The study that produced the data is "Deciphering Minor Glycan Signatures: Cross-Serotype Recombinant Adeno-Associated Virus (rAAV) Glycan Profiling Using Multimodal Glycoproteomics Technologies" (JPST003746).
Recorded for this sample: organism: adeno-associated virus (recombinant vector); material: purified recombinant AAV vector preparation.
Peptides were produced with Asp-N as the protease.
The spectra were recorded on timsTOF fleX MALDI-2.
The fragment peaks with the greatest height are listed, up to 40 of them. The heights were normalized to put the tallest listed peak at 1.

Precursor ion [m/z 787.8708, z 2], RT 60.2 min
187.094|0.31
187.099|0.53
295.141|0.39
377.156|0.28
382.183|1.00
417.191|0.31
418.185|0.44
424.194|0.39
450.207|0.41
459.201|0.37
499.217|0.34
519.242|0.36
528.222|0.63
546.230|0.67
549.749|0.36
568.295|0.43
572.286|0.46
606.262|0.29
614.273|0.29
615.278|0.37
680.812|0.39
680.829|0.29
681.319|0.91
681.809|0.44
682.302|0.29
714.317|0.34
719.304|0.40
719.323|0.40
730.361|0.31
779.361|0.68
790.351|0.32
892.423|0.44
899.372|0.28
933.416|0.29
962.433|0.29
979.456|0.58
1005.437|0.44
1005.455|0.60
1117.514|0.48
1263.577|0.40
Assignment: DVPFHSSYAHSQSL (90%)
PTMs: none | Formula: C70H99N19O23 | Calculated mass: 1573.7161 Da | Share of listed intensity explained: 29% | Bonds covered: 6 of 13 | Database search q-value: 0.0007 | Precursor neutral mass: 1573.727 Da
Ion assignments: 779.361: p-NH3 2+; 979.456: y9; 892.423: y8; 719.323: PFHSSY internal; 1263.577: y11; 424.194: AHSQ internal; 680.812: y12 2+; 459.201: FHSS internal; 549.749: y10-H2O 2+; 730.361: y13 2+; 962.433: y9-NH3; 933.416: b8